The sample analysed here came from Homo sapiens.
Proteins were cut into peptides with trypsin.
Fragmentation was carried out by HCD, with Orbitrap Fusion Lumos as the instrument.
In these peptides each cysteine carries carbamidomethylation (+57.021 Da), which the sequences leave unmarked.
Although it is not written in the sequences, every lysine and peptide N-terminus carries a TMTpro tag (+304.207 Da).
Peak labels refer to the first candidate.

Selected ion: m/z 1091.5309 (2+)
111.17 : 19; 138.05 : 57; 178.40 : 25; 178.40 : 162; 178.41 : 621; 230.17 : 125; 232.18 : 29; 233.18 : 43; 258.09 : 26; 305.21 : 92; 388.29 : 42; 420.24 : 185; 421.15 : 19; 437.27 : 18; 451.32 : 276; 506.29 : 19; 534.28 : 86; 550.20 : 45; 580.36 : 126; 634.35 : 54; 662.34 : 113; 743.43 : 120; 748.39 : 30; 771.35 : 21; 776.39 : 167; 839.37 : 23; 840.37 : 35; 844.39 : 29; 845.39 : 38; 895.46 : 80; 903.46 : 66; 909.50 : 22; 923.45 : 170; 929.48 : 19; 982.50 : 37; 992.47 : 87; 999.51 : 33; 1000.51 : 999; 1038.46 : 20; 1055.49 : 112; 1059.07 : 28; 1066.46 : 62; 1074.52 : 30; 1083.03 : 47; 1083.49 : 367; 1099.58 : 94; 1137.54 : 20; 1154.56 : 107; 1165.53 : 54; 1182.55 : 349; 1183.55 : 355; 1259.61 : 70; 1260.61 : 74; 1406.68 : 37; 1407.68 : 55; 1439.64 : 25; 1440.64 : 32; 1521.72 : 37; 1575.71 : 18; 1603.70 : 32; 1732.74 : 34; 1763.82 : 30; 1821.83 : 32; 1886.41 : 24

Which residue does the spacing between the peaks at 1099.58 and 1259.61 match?
Between the peaks lies a gap of 160.03, matching cysteine (C) with carbamidomethylation, for which the residue mass is 160.03.

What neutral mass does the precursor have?
2181.047 Da, where the mass equals 2 times (m/z − 1.00728).

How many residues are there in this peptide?
12 residues long.

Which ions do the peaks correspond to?
mz,ion
451.32,y1 +K
580.36,y2 +E
743.43,y3 +Y
903.46,y4 +C
1000.51,y5 +P
1099.58,y6 +V
1259.61,y7 +C
1406.68,y8 +F
420.24,b1 +D
534.28,b2 +N
662.34,b3 +Q
776.39,b4 +N
923.45,b5 +F
1083.49,b6 +C
1182.55,b7 +V
1439.64,b9 +PC
982.50,y5-H2O
1066.46,b6-NH3
1165.53,b7-NH3
506.29,a2
634.35,a3
748.39,a4
895.46,a5
1055.49,a6
1154.56,a7
1083.03,prec-NH3++
258.09,int. PC
421.15,int. PCY
550.20,int. PCYE
305.21,whole tag
1183.55,b7 isotope
1260.61,y7 isotope
1407.68,y8 isotope
1440.64,b9 isotope

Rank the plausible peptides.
{"DNQNFCVPCYEK": "99%"}

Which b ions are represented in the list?
b1, b2, b3, b4, b5, b6, b7 and b9.

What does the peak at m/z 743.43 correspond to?
That's y3 at m/z 743.43, in other words the last 3 residues (YEK), charge 1+.

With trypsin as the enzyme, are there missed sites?
The peptide contains none.

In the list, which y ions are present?
y1, y2, y3, y4, y5, y6, y7 and y8.